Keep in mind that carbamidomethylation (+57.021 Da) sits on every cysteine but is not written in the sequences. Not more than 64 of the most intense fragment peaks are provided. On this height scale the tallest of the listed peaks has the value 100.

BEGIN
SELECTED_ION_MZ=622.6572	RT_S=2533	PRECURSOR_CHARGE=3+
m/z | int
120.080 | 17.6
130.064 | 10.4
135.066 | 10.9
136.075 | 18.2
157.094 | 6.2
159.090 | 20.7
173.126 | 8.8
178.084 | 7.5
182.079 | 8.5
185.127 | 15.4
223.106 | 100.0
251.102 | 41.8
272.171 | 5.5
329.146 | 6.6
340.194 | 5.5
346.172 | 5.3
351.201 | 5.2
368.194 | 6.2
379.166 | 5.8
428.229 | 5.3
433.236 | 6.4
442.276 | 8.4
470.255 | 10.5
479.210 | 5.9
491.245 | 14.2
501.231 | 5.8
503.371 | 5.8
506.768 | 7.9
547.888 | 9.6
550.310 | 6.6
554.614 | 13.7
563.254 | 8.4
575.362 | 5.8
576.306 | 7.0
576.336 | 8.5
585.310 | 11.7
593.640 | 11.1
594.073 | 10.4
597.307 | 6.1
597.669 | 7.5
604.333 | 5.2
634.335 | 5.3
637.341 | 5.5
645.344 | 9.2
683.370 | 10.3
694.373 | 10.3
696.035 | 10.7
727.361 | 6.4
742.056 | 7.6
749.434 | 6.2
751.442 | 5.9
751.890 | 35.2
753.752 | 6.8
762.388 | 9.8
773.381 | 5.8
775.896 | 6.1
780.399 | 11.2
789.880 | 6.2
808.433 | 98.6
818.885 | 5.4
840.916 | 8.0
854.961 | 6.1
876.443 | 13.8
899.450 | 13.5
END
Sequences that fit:
  SYLDVYLIHWPQGFK - 99%
PTMs: none
Chemical formula: C92H128N20O22
Precursor error: -0.8 ppm
Share of listed intensity explained: 54%
Cleavages seen: 9 of 14
Observed mass: 1864.950 Da
Cleavage: one end was not made by the enzyme
Explained peaks:
y(3) +GFK 351.20
y(5) +PQ 576.31
y(6) +W 762.39
y(7) +H 899.45
y(8)²⁺ +I 506.77
y(11)²⁺ +VYL 694.37
y(12)²⁺ +D 751.89
y(13)²⁺ +L 808.43
y(14)³⁺ +Y 593.64
b(2) +SY 251.10
b(4) +LD 479.21
b(3)-H2O 346.17
a(2) 223.11
internal-YLDV 491.25
internal-LIHW 550.31
Imm-F 120.08
Imm-Y 136.08
Imm-W 159.09

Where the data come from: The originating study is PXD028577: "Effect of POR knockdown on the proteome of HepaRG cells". Organism(s): Homo sapiens. Recorded for this sample: strain: HepaRG; material: differentiated HepaRG cells. Protease for the digest: trypsin. Instrument = 6550 iFunnel Q-TOF LC/MS.